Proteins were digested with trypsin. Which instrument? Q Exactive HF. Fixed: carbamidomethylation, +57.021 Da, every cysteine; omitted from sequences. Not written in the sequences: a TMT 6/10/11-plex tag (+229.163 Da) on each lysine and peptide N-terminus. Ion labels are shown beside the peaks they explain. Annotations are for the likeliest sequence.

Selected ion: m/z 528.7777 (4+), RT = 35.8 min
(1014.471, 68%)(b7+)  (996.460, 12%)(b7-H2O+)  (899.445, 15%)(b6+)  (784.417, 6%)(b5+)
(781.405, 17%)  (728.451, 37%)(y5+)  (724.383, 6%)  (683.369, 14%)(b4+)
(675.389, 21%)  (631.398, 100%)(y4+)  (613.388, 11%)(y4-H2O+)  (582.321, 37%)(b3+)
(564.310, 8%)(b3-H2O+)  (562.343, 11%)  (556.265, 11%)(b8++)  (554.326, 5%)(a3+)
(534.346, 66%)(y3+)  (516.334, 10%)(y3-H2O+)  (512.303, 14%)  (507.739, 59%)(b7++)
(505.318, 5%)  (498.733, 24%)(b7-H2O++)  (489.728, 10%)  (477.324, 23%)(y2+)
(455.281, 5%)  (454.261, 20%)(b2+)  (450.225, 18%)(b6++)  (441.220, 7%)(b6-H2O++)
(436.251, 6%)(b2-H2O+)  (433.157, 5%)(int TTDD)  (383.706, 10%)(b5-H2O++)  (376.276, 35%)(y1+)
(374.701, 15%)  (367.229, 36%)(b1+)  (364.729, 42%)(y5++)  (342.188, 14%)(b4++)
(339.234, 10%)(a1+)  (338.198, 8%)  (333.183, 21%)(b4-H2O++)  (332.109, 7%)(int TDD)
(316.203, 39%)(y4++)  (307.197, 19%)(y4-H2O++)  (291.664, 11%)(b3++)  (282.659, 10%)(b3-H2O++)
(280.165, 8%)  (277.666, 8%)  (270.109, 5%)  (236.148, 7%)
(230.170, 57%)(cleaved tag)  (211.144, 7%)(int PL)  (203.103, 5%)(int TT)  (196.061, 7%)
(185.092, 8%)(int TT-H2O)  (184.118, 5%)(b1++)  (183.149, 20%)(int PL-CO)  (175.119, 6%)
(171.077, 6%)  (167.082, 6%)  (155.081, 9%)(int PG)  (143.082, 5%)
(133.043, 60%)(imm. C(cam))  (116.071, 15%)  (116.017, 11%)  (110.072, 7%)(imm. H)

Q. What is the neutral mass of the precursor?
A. 2111.082 Da, i.e. (m/z − 1.00728) × 4.

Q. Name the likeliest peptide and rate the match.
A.
* HSQTTDDPLCPPGTK | secure, 99%

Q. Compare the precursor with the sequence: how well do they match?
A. By calculation the m/z is 528.7754, which means an error of +4.4 ppm.